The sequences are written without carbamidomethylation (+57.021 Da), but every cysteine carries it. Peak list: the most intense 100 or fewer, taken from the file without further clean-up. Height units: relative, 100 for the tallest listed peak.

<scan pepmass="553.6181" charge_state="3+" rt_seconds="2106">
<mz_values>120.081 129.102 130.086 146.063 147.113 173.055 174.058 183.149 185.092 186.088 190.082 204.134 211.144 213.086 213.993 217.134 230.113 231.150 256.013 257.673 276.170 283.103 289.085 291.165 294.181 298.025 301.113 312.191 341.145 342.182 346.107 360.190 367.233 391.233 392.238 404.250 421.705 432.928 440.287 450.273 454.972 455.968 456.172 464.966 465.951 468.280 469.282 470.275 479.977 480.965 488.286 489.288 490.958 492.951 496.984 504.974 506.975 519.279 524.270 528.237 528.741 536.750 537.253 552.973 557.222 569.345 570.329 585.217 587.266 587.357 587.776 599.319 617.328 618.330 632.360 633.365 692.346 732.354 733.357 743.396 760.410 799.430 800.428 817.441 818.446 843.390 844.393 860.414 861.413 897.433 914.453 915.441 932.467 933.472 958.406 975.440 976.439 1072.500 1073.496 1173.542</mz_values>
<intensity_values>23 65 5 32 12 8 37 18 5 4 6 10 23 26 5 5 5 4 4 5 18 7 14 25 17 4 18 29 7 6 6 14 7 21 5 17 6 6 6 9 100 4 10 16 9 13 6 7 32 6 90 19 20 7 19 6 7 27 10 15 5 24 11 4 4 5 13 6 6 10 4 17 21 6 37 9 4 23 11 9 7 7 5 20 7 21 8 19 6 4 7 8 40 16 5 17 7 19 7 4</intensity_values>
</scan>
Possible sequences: {"FKPLTPDQDEPPFK": "99%"}
PTMs: none
Formula: C78H115N17O23
Theoretical neutral mass: 1657.8352 Da
Precursor error: -1.6 ppm
Share of listed intensity explained: 45%
Cleavages seen: 11 of 13
Observed mass: 1657.832 Da
Residues the ladder does not order: F1-K2, P3-L4
Interpreted peaks: 120.081 = imm. F | 129.102 = y(1)-H2O | 130.086 = y(1)-NH3 | 147.113 = y(1) | 276.170 = b(2) | 294.181 = y(2) | 312.191 = internal PLT | 341.145 = internal PDQ | 342.182 = internal PPF | 391.233 = y(3) | 392.238 = y(3) isotope | 421.705 = y(7)-H2O²⁺ | 440.287 = internal KPLT | 456.172 = internal PDQD | 470.275 = y(4)-H2O | 488.286 = y(4) | 489.288 = y(4) isotope | 524.270 = internal PLTPD | 528.237 = y(9)-NH3²⁺ | 528.741 = y(9)-NH3²⁺ isotope | 536.750 = y(9)²⁺ | 537.253 = y(9)²⁺ isotope | 569.345 = b(5)-H2O | 570.329 = b(5)-NH3 | 585.217 = internal PDQDE | 587.357 = b(5) | 599.319 = y(5)-H2O | 617.328 = y(5) | 618.330 = y(5) isotope | 692.346 = y(12)²⁺ | 732.354 = y(6) | 733.357 = y(6) isotope | 799.430 = b(7) | 800.428 = b(7) isotope | 843.390 = y(7)-NH3 | 844.393 = y(7)-NH3 isotope | 860.414 = y(7) | 861.413 = y(7) isotope | 958.406 = y(8)-NH3 | 975.440 = y(8) | 976.439 = y(8) isotope | 1072.500 = y(9) | 1073.496 = y(9) isotope | 1173.542 = y(10)

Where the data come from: Sample from Homo sapiens. Fragmentation was carried out by HCD.